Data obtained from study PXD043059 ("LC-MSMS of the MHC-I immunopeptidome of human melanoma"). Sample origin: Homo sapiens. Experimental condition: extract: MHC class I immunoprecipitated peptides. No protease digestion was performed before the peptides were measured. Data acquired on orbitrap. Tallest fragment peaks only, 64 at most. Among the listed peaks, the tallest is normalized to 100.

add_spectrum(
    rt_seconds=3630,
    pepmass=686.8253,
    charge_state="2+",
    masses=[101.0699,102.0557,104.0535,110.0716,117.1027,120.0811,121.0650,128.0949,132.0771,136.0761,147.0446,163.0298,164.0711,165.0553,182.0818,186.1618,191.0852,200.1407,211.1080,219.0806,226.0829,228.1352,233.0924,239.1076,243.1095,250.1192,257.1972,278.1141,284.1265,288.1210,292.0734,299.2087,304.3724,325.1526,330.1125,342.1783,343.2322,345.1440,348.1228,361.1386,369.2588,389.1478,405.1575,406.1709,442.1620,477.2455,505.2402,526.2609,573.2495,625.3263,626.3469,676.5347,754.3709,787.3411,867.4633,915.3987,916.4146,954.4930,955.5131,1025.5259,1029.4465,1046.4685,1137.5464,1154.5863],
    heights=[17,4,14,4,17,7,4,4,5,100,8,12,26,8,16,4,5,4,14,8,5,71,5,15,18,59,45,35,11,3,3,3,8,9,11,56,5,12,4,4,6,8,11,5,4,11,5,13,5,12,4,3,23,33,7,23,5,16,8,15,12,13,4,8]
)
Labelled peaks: {"imm. E": 102.0557, "imm. M": 104.0535, "imm. Y": 136.0761, "y1-H2O": 164.0711, "y1": 182.0818, "a2": 191.0852, "b2": 219.0806, "SEA internal": 288.1210, "b3-H2O": 330.1125, "b3": 348.1228, "y4": 526.2609, "y5": 625.3263, "y6": 754.3709, "y7": 867.4633, "y8": 954.4930, "y9": 1025.5259, "y10-NH3": 1137.5464, "y10": 1154.5863}
Potential peptides:
  MSEASLEVTSRY, 99%
Modified residues: none
Formula: C57H93N15O22S
Calculated monoisotopic mass: 1371.6340 Da
Precursor mass error: +1.5 ppm
Matched intensity: 31%
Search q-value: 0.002
Source protein: Ankyrin repeat domain-containing protein 26 (ANKRD26, Q9UPS8)
Order not fixed by the main ion series: M1-S2, T9-R11